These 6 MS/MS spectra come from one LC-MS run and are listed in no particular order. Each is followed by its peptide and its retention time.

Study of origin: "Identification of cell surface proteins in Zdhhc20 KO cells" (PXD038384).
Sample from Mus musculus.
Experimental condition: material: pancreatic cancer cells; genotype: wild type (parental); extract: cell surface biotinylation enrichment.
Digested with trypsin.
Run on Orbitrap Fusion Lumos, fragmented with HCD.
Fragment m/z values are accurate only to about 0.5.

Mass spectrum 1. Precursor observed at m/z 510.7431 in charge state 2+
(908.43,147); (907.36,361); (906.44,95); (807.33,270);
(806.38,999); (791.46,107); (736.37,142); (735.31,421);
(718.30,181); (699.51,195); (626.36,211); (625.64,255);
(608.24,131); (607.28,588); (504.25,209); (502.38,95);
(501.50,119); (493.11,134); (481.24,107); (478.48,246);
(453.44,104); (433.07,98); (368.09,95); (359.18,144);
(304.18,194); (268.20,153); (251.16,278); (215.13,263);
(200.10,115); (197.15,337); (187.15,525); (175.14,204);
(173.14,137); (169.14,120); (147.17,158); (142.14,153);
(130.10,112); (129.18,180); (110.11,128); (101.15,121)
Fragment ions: 175.14 y(1), 304.18 y(2), 504.25 y(4), 607.28 y(5), 735.31 y(6), 368.09 y(6)²⁺, 806.38 y(7), 907.36 y(8), 215.13 b(2), 718.30 y(6)-NH3, 197.15 b(2)-H2O, 268.20 b(3)-H2O, 187.15 a(2), 608.24 y(5) isotope, 736.37 y(6) isotope, 807.33 y(7) isotope, 908.43 y(8) isotope
Candidate peptides:
1. LTAQCAEER, 0.99
RT (min): 11.0

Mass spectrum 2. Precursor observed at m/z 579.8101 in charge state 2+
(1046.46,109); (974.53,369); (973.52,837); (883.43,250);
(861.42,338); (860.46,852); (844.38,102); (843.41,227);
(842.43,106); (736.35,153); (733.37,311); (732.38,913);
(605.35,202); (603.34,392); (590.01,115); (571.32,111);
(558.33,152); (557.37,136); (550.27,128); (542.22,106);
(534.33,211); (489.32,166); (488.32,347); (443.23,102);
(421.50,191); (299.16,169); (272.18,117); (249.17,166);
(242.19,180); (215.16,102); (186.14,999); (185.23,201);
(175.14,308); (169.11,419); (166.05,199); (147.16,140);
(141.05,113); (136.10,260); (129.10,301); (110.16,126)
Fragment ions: 175.14 y(1), 488.32 y(4), 603.34 y(5), 732.38 y(6), 860.46 y(7), 973.52 y(8), 186.14 b(2), 299.16 b(3), 842.43 y(7)-H2O, 843.41 y(7)-NH3, 169.11 b(2)-NH3, 733.37 y(6) isotope, 844.38 y(7)-NH3 isotope, 861.42 y(7) isotope, 974.53 y(8) isotope
Candidate peptides:
1. GQLQEDTLVR, 0.99
RT (min): 19.1

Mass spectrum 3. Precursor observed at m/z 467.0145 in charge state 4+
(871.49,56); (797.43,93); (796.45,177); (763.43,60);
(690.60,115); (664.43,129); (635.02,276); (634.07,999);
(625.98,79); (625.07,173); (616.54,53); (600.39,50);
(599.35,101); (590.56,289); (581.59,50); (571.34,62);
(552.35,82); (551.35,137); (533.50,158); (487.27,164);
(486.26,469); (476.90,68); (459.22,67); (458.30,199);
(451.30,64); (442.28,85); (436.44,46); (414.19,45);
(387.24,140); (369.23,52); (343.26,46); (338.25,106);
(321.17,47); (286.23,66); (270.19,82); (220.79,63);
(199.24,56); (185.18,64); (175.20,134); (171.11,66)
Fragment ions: 175.20 y(1), 338.25 y(2), 451.30 y(3), 552.35 y(4), 796.45 y(6), 476.90 y(7)²⁺, 533.50 y(8)²⁺, 590.56 y(9)²⁺, 634.07 y(10)²⁺, 690.60 y(11)²⁺, 286.23 b(2), 387.24 b(3), 486.26 b(4), 599.35 b(5), 321.17 y(2)-NH3, 625.07 y(10)-H2O²⁺, 369.23 b(3)-H2O, 458.30 a(4), 571.34 a(5), 487.27 b(4) isotope, 600.39 b(5) isotope, 797.43 y(6) isotope
Candidate peptides:
1. ERTVISNLRPFTLYR, 0.99
RT (min): 30.3

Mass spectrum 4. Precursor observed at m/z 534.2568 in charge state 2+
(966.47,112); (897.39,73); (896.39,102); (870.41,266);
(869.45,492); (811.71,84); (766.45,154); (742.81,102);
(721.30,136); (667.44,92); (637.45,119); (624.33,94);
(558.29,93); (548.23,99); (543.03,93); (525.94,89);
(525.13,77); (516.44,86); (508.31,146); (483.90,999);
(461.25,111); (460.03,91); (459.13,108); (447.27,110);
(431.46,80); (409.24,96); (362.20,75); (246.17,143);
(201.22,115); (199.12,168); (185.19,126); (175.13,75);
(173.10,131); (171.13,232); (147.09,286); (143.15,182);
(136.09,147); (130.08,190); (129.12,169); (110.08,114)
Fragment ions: 147.09 y(1), 246.17 y(2), 409.24 y(3), 508.31 y(4), 637.45 y(5), 766.45 y(6), 869.45 y(7), 966.47 y(8), 483.90 y(8)²⁺, 199.12 b(2), 129.12 y(1)-H2O, 130.08 y(1)-NH3, 171.13 a(2), 525.13 parent-H2O²⁺, 136.09 immonium Y, 870.41 y(7) isotope
Candidate peptides:
1. TPCEEVYVK, 0.99
RT (min): 17.6

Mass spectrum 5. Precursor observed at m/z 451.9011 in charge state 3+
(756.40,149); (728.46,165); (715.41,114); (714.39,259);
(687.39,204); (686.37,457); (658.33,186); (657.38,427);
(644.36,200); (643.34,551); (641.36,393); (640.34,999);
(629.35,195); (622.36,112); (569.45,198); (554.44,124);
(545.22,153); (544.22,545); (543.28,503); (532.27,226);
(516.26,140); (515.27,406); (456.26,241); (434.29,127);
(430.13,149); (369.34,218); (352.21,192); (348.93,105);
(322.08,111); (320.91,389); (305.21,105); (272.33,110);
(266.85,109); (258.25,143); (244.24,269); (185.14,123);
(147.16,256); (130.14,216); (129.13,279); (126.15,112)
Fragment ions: 456.26 y(4), 543.28 y(5), 640.34 y(6), 320.91 y(6)²⁺, 515.27 b(5), 258.25 b(5)²⁺, 643.34 b(6), 714.39 b(7), 352.21 y(3)-NH3, 622.36 y(6)-H2O, 272.33 y(2) or y(5)²⁺, 516.26 b(5) isotope, 641.36 y(6) isotope, 644.36 b(6) isotope, 715.41 b(7) isotope
Candidate peptides:
1. ARTGEQAPSSPPR, 0.99
RT (min): 7.6

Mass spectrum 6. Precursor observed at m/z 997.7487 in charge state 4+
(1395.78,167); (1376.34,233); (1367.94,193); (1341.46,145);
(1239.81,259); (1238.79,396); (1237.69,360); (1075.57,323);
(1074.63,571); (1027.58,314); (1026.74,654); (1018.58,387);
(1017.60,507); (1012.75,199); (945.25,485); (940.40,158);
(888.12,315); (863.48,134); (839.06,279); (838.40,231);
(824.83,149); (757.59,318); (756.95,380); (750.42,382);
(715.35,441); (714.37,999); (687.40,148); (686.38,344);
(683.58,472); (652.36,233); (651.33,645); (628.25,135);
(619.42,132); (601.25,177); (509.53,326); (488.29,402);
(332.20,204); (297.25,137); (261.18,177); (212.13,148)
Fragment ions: 261.18 y(2), 332.20 y(3), 488.29 y(5), 651.33 y(6), 750.42 y(7), 863.48 y(8), 1017.60 y(10), 509.53 y(10)²⁺, 1074.63 y(11), 1395.78 y(14), 1238.79 y(24)²⁺, 601.25 b(5), 714.37 b(6), 940.40 b(8), 683.58 b(12)²⁺, 756.95 b(13)²⁺, 838.40 b(14)²⁺, 888.12 b(15)²⁺, 945.25 b(16)²⁺, 1026.74 b(17)²⁺, 686.38 a(6), 619.42 b(11)²⁺ or y(12)²⁺, 1237.69 y(12) or b(11), 1376.34 y(26)²⁺ or b(25)²⁺, 652.36 y(6) isotope, 715.35 b(6) isotope, 1018.58 y(10) isotope, 1075.57 y(11) isotope
Candidate peptides:
1. YRGSHIPESPLQFYVNYPNSGSVSAYGPGLVYGVANK, 0.99
RT (min): 38.5